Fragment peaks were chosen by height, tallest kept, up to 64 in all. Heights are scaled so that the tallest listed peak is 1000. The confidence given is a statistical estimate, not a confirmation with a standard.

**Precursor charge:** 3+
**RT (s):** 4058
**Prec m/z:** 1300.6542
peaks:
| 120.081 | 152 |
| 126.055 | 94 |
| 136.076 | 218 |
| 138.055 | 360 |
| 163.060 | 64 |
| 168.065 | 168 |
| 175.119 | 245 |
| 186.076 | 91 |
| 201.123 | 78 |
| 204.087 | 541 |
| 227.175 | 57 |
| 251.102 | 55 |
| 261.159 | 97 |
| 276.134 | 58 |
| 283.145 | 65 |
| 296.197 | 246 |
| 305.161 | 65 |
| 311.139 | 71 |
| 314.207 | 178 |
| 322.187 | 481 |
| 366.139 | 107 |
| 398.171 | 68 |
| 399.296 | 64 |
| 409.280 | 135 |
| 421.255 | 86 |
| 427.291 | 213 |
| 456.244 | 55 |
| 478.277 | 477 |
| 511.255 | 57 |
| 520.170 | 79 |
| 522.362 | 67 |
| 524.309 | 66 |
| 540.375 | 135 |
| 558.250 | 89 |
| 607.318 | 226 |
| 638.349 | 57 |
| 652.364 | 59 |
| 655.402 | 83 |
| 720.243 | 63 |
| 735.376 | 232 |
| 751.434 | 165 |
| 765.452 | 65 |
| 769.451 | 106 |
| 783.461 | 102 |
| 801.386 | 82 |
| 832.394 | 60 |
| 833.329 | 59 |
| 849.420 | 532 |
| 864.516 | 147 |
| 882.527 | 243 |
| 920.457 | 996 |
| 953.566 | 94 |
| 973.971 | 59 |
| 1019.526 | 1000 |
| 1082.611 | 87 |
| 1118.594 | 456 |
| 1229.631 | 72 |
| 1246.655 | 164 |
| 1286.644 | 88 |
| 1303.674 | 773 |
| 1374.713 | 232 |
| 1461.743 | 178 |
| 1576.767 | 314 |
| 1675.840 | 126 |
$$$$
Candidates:
1) LSILLDQVAEM[Oxidation]QDELSYFLVDSAGQVVANQEGVFR	very high
Formula: C172H271N43O58S | Calculated mass: 3898.9299 Da | Explained intensity: 80% | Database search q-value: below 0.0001 | Protein match: Phosphatidylinositol-3-phosphatase SAC1 (SACM1L, Q9NTJ5) | Residues: 352-386 | Neutral mass: 3898.941 Da
Peak identities: 120.081 (imm(F)), 136.076 (imm(Y)), 175.119 (y1), 201.123 (b2), 227.175 (IL internal), 251.102 (SY internal), 261.159 (FL internal), 283.145 (YF-CO internal), 296.197 (b3-H2O), 305.161 (y2-NH3), 311.139 (YF internal), 314.207 (b3), 322.187 (y2), 398.171 (SYF internal), 399.296 (a4), 409.280 (b4-H2O), 421.255 (y3), 427.291 (b4), 456.244 (LDQV internal), 478.277 (y4), 511.255 (LSYF internal), 520.170 (EM[Oxidation]QD internal), 522.362 (b5-H2O), 540.375 (b5), 607.318 (y5), 655.402 (b6), 735.376 (y6), 765.452 (b7-H2O), 783.461 (b7), 832.394 (y7-NH3), 849.420 (y7), 864.516 (b8-H2O), 882.527 (b8), 920.457 (y8), 953.566 (b9), 1019.526 (y9), 1082.611 (b10), 1118.594 (y10), 1246.655 (y11), 1286.644 (y12-NH3), 1303.674 (y12), 1374.713 (y13), 1461.743 (y14), 1576.767 (y15), 1675.840 (y16)

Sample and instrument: The sample: material: SDS-PAGE gel band of immunoprecipitate; treatment: immunoprecipitation with monoclonal antibody; extract: antibody pull-down, in-gel digest. For digestion, trypsin was used. The experiment used HCD for fragmentation.